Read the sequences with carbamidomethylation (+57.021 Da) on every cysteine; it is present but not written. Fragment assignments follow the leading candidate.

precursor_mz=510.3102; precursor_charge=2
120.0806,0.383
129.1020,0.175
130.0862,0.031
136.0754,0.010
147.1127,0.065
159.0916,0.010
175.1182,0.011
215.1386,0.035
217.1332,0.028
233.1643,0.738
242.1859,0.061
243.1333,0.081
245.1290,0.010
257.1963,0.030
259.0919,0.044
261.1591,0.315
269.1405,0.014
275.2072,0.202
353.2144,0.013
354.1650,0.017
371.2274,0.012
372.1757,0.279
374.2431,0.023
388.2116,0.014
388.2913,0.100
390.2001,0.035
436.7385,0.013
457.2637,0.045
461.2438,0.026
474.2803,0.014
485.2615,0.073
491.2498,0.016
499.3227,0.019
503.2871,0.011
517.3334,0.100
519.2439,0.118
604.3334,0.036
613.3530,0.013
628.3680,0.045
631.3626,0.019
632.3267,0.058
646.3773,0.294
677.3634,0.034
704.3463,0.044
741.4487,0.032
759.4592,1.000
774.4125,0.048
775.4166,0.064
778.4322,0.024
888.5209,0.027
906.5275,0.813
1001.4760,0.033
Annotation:
120.0806 → imm F
129.1020 → y1-H2O
130.0862 → y1-NH3
147.1127 → y1
215.1386 → int. LE-CO
233.1643 → a2
242.1859 → int. IK
243.1333 → int. LE
257.1963 → y2-H2O
259.0919 → int. EE
261.1591 → b2
275.2072 → y2
354.1650 → int. LEE-H2O
371.2274 → y6-H2O++
372.1757 → int. LEE
374.2431 → b3
388.2913 → y3
485.2615 → int. ILEE
499.3227 → y4-H2O
503.2871 → b4
517.3334 → y4
604.3334 → a5
628.3680 → y5-H2O
632.3267 → b5
646.3773 → y5
741.4487 → y6-H2O
759.4592 → y6
First choice: FILEEIKK
Posterior probability: 95%
Formula: C49H82N10O13 | Monoisotopic mass: 1018.6063 Da | Share of listed intensity explained: 74% | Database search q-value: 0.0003 | Precursor neutral mass: 1018.606 Da | Residues whose order the peaks leave open: F1-I2

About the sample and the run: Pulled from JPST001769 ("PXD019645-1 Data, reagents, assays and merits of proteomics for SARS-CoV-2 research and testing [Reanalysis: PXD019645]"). Digestion: trypsin. Spectra were acquired on Orbitrap Fusion Lumos.